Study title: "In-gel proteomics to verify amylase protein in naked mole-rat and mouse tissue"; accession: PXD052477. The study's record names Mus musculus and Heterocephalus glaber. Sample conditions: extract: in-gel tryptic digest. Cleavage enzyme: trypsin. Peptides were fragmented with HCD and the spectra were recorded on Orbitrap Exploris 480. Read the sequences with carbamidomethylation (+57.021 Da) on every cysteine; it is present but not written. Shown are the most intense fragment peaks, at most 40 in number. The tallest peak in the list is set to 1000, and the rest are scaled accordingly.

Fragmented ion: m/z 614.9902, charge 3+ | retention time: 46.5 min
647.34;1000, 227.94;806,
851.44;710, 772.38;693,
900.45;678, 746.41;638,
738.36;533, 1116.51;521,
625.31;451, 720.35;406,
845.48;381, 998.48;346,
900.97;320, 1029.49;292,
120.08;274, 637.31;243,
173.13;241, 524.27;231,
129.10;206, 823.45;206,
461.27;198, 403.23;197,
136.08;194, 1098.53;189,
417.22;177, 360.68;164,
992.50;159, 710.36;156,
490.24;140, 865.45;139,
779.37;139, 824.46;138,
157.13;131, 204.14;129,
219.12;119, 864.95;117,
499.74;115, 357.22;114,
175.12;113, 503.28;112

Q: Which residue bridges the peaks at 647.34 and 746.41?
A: Delta = 99.07; match: valine (V) (residue mass 99.07).

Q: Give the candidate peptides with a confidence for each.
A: RGFEFTLM(ox)VVGESGLGK
Confidence in the match: very likely, 90%
Alternative assignments: none in contention

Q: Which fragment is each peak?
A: [(120.08, "imm(F)"), (129.10, "y1-H2O"), (204.14, "y2"), (357.22, "y4-NH3"), (360.68, "b6-H2O^2+"), (417.22, "b7-H2O^2+"), (461.27, "y5"), (490.24, "b4"), (499.74, "b8^2+"), (637.31, "b5"), (647.34, "y7"), (710.36, "a6"), (720.35, "b6-H2O"), (738.36, "b6"), (746.41, "y8"), (823.45, "a7"), (845.48, "y9"), (851.44, "b7"), (992.50, "y10"), (998.48, "b8")]